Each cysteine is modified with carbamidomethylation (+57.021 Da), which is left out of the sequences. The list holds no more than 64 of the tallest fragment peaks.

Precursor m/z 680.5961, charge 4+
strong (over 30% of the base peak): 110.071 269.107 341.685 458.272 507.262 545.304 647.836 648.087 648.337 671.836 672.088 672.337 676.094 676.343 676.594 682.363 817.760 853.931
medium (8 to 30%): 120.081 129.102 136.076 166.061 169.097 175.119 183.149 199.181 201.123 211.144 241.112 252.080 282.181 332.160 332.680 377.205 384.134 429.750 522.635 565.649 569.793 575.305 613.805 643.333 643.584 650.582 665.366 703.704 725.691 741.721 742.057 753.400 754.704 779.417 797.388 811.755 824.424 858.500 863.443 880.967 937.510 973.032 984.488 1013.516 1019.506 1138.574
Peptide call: MHDLNDALDELRAVIPYAHSPSVR, 0.99
Mods: none
Formula: C118H187N35O37S
Monoisotopic mass: 2718.3548 Da
Mass error: +0.2 ppm
Measured neutral mass: 2718.355 Da
Identified fragments:
648.087	y23^4+ isotope
269.107	b2
676.343	parent-NH3^4+
676.594	parent-NH3^4+ isotope
648.337	y23^4+ 2nd isotope
817.760	y22^3+
647.836	y23^4+
676.094	parent-H2O^4+
545.304	y5
458.272	y4
507.262	y9^2+
853.931	b15^2+
341.685	y6^2+
682.363	y6
110.071	immonium H
742.057	y20^3+ isotope
384.134	b3
797.388	b14^2+
1013.516	y9
754.704	b20^3+
779.417	y21^3+
863.443	y23^3+
741.721	y20^3+
725.691	b19^3+
753.400	y7
1019.506	b18^2+
565.649	y15^3+
175.119	y1
241.112	a2
377.205	y7^2+
665.366	y18^3+
522.635	y14^3+
332.160	PYA internal
211.144	IP internal
136.076	immonium Y
332.680	y6-H2O^2+
703.704	y19^3+
183.149	IP-CO internal

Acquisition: Experimental condition: run type: standard. Method used for fragmentation: HCD. Material: synthetic peptides.